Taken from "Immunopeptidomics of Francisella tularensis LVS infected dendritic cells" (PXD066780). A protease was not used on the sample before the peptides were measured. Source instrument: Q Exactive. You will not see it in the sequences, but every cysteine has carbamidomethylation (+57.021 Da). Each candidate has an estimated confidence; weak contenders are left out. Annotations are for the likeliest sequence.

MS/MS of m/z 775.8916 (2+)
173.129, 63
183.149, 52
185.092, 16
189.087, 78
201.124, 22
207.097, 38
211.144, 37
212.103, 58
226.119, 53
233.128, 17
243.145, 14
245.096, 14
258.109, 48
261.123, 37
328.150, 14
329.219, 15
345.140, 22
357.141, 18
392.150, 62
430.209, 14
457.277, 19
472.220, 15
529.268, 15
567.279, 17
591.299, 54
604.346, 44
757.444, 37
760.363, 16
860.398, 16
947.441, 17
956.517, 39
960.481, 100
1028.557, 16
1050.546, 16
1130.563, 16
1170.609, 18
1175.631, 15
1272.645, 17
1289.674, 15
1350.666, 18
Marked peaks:
207.097	y(2)
591.299	y(6)
860.398	y(9)
947.441	y(10)
1350.666	y(13)
201.124	b(2)
329.219	b(3)
457.277	b(4)
604.346	b(5)
960.481	b(9)
529.268	b(10) 2+
1170.609	b(11)
189.087	y(2)-H2O
173.129	a(2)
183.149	int(PL-CO)
211.144	int(PL)
357.141	int(SGPD)
Leading candidate: SLKQFSGPDPLSSTS (0.99)
Theoretical neutral mass: 1549.7624 Da; Precursor mass error: +4.0 ppm; Explained intensity: 51%; Bonds covered: 9 of 14; Protein's organism: Mus musculus; Measured neutral mass: 1549.769 Da